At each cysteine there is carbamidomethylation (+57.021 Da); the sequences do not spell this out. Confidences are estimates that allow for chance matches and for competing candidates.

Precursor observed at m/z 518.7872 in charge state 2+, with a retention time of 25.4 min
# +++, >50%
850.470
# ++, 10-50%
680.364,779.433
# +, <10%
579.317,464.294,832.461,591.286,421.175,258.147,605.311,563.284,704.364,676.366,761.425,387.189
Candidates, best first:
* SVAVTDGFLK: 99%
Modifications: none | Formula: C47H77N11O15 | Bonds covered: 5 of 9 | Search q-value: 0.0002 | Observed mass: 1035.560 Da
Peak assignments: {"y_8": 850.470, "y_6": 680.364, "y_7": 779.433, "y_5": 579.317, "y_4": 464.294, "y_8-H2O": 832.461, "int(TDGF)": 421.175, "b_3": 258.147, "y_7-H2O": 761.425, "int(AVTD)": 387.189}

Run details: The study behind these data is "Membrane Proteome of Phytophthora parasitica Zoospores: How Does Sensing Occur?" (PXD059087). This one is from Phytophthora nicotianae. Sample conditions: material: zoospore flagella membrane fraction; time: zoospore stage; medium: V8 liquid medium, then 2% water agar for 7 days, zoospores released in water; extract: membrane-enriched (Mem-PER), SDS-PAGE gel band in-gel tryptic digest. Protease: trypsin. The experiment used timsTOF Pro as its mass spectrometer.